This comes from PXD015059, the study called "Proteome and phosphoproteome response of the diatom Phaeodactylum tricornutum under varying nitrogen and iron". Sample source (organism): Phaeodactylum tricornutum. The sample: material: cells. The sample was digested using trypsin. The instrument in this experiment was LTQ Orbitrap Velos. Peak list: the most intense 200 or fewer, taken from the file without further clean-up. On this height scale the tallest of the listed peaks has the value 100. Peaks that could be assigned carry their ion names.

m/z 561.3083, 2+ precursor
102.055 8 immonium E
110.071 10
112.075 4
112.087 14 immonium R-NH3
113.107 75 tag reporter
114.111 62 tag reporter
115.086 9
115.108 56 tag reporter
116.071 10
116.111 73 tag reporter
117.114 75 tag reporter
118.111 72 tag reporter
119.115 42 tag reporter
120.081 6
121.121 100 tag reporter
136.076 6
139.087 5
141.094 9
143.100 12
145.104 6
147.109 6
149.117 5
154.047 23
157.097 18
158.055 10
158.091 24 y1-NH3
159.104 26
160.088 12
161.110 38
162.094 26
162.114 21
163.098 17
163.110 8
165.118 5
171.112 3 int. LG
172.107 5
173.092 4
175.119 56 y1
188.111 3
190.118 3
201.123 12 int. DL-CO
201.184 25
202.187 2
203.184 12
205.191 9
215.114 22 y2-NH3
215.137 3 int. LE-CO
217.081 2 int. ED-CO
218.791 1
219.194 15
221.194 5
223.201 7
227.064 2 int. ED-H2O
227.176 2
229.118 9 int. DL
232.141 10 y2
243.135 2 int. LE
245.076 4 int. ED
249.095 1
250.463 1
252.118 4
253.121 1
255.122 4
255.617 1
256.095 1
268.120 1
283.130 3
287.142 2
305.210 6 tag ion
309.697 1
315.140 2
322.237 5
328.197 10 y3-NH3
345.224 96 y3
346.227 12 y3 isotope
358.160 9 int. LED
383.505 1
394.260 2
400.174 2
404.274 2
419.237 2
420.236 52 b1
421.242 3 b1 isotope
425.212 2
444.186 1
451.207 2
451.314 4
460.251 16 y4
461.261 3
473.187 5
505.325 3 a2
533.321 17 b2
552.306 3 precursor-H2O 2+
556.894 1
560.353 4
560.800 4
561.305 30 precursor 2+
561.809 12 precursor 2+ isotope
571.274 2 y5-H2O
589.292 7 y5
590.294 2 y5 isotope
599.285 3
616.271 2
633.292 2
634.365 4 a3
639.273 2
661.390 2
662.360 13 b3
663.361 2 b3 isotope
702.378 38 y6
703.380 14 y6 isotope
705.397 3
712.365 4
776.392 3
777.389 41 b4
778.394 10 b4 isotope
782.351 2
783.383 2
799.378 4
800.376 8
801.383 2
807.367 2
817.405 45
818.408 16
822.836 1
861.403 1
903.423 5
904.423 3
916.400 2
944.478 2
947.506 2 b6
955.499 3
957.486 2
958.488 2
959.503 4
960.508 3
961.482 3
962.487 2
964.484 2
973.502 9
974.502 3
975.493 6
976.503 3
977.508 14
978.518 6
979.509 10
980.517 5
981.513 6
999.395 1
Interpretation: [iTRAQ8plex]-DLEDLGR
Match confidence: 50%
Other candidates: [iTRAQ8plex]-DIEDLGR [50%]
Leucine and isoleucine cannot be told apart here.